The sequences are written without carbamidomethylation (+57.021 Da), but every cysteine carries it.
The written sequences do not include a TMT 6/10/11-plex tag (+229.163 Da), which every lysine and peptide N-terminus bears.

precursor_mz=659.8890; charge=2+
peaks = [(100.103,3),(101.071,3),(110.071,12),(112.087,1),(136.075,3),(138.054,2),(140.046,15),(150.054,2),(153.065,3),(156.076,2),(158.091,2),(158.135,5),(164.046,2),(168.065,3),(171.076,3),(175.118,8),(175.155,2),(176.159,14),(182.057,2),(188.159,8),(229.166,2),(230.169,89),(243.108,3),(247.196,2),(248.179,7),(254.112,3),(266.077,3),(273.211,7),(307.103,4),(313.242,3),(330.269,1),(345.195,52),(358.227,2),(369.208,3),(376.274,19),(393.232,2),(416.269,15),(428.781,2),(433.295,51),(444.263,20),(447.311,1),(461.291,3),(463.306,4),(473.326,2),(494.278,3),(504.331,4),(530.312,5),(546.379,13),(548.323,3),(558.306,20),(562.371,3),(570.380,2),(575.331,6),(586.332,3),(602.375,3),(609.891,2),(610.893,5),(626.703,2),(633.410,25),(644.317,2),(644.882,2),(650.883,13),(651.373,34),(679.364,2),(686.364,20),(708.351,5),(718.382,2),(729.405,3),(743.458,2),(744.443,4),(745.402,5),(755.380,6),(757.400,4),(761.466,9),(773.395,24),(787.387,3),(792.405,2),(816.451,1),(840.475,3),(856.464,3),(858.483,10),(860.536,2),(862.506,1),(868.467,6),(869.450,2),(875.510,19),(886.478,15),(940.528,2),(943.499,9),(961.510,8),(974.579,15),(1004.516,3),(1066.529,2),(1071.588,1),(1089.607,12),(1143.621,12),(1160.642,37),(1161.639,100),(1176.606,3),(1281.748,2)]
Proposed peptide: DVNQSIGK - 0.99
PTMs: only the fixed ones | Elemental formula: C51[13C]8H101N13[15N]2O18 | Monoisotopic mass: 1317.7658 Da | Explained intensity: 56% | Cleavages seen: 7 of 7 | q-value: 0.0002 | Neutral mass: 1317.763 Da
Explained peaks: cleaved tag = 230.169, b1 = 345.195, y2 = 433.295, prec-17^2 = 651.373, y4 = 633.410, b5 = 773.395, b3 = 558.306, b4 = 686.364, b2 = 444.263, y6 = 875.510, y1 = 376.274, b6 = 886.478, y7 = 974.579, a2 = 416.269, y3 = 546.379, prec-18^2 = 650.883, y6-17 = 858.483, y5 = 761.466, b7 = 943.499, b6-18 = 868.467, b5-18 = 755.380, a5 = 745.402, a3 = 530.312, y5-17 = 744.443, Imm-Q = 101.071, NQ internal = 243.108, b6-17 = 869.450, y5-18 = 743.458

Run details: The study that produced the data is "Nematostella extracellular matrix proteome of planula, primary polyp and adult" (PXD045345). Sampled organism(s): Nematostella vectensis. Experimental condition: material: decellularized mesoglea (extracellular matrix). The proteins had been digested by trypsin. The instrument in this experiment was Q Exactive.